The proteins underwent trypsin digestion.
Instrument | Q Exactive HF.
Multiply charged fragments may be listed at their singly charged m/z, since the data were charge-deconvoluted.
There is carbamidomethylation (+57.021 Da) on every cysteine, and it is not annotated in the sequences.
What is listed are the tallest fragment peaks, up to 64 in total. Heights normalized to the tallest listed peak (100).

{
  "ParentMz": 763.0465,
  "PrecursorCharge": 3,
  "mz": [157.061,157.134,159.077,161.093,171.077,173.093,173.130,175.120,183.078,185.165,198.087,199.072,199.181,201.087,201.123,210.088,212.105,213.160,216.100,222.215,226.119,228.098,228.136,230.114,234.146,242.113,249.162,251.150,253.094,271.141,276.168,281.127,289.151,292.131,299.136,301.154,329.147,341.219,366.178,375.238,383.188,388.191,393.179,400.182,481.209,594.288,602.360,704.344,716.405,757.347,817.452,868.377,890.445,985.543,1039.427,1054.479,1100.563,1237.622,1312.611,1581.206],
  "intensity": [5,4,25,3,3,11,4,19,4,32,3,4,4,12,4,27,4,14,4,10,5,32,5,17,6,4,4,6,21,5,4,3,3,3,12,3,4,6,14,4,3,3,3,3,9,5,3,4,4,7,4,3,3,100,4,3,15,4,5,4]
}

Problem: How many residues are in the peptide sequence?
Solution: It contains 21 residues.

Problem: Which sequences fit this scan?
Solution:
1. ASSATQYIDLHDPATNNLVTR (prob. 99%)

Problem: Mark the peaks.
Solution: 159.077 [b2+] | 173.093 [int AT] | 173.130 [int VT-CO] | 175.120 [y1+] | 185.165 [int LV-CO] | 198.087 [int TN-H2O] | 201.123 [int VT] | 212.105 [int TQ-H2O] | 213.160 [int LV] | 216.100 [int TN] | 228.098 [b3-H2O+] | 228.136 [int NL] | 230.114 [int TQ] | 251.150 [int LH] | 253.094 [int HD] | 276.168 [y2+] | 292.131 [int QY] | 299.136 [b4-H2O+] | 366.178 [int DLH] | 375.238 [y3+] | 393.179 [int TQY] | 400.182 [b5-H2O+] | 594.288 [b11++] | 602.360 [y5+] | 716.405 [y6+] | 817.452 [y7+] | 985.543 [y9+] | 1100.563 [y10+] | 1237.622 [y11+]

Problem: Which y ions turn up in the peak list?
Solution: y1, y2, y3, y5, y6, y7, y9, y10 and y11.

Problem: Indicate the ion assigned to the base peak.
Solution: For m/z 985.543, the assignment is y9+: the last 9 residues (PATNNLVTR), charge 1+.

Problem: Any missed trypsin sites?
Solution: Count: 0.

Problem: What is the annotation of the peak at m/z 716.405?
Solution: The signal at m/z 716.405 corresponds to y6+, namely the last 6 residues (NNLVTR), charge 1+.